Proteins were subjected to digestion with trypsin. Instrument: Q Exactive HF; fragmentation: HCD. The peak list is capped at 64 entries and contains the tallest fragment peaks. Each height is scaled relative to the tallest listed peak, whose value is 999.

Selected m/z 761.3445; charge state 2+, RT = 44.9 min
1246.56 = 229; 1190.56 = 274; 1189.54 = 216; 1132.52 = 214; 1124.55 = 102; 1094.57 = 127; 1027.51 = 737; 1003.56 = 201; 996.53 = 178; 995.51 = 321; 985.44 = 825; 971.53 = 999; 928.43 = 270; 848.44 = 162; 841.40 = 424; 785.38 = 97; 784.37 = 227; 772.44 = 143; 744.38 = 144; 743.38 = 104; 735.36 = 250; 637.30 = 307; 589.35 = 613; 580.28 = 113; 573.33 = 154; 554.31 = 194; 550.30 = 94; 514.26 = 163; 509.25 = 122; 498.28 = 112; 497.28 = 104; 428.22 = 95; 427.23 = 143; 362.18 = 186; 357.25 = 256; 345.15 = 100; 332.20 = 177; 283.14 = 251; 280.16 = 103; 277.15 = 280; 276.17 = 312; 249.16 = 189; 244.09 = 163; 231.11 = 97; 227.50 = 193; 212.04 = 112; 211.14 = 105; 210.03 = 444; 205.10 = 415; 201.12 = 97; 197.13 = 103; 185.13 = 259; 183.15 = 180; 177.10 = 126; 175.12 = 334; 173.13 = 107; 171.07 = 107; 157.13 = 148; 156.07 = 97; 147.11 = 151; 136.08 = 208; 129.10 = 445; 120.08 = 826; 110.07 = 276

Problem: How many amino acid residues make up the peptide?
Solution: 17 residues long.

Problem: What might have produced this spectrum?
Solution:
* FGAGGFGSGFGGSFGGR: 99%

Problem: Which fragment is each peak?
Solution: 120.08: imm F; 175.12: y1; 177.10: a2; 205.10: b2; 580.28: y6; 637.30: y7; 784.37: y8; 841.40: y9; 928.43: y10; 985.44: y11; 1132.52: y12; 1189.54: y13; 1246.56: y14

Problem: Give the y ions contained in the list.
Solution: y1, y6, y7, y8, y9, y10, y11, y12, y13 and y14.

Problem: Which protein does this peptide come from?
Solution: KRT4 protein (KRT4, A4IFP2), residues 90 to 106.